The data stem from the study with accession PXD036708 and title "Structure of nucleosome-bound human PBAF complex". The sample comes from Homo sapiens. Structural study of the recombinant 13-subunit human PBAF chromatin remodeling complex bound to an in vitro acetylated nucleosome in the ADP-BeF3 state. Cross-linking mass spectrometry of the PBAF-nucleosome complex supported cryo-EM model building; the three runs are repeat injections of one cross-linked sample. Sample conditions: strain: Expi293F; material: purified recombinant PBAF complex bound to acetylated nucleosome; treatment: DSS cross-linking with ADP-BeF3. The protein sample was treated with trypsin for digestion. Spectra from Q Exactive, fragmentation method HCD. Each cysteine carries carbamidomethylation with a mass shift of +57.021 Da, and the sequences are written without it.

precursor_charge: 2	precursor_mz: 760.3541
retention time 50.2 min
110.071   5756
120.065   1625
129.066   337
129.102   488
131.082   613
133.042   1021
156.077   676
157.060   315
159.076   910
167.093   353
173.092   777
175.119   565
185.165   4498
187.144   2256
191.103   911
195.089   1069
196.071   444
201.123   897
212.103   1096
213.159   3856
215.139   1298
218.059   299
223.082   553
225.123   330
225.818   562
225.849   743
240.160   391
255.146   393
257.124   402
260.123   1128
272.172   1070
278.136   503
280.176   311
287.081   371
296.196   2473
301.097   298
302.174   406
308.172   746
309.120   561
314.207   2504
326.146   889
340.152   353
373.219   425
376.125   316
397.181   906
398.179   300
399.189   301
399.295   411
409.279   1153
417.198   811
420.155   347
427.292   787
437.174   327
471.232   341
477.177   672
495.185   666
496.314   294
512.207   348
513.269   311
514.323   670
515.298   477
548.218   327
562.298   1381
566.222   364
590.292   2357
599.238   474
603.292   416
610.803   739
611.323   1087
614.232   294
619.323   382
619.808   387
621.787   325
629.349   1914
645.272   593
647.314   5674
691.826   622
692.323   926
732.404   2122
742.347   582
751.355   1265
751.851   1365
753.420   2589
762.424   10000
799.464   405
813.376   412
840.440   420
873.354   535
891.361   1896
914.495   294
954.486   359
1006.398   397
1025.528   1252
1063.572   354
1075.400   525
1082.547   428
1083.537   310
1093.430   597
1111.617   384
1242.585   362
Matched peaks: 120.065 = y1 +T, 191.103 = y2 +A, 278.136 = y3 +S, 495.185 = y5 +GC, 566.222 = y6 +A, 891.361 = y9 +PNN, 1006.398 = y10 +D, 1093.430 = y11 +S, 213.159 = b2 +IV, 314.207 = b3 +T, 427.292 = b4 +I, 514.323 = b5 +S, 629.349 = b6 +D, 840.440 = b8 +PN, 954.486 = b9 +N, 1025.528 = b10 +A, 1082.547 = b11 +G, 1242.585 = b12 +C, 173.092 = y2-H2O, 260.123 = y3-H2O, 420.155 = y4-H2O, 477.177 = y5-H2O, 548.218 = y6-H2O, 873.354 = y9-H2O, 1075.400 = y11-H2O, 296.196 = b3-H2O, 409.279 = b4-H2O, 496.314 = b5-H2O, 185.165 = a2, 399.295 = a4, 751.355 = precursor-H2O++, 751.851 = precursor-NH3++, 326.146 = int PNN, 376.125 = int AGCS, 397.181 = int PNNA, 417.198 = int TISD, 614.232 = int PNNAGC, 133.042 = Imm-C(cam)
Leading candidate: IVTISDPNNAGCSAT, probability 99%
Modifications: only the fixed ones | Formula: C61H102N18O25S | Calculated mass: 1518.6984 Da | Mass error: -3.1 ppm | Matched intensity: 40% | Source protein: AT-rich interactive domain-containing protein 2 (ARID2, Q68CP9) | Position in protein: 1538-1552 | Taxon: Homo sapiens | Neutral mass: 1518.694 Da | Specificity: one end was not made by the enzyme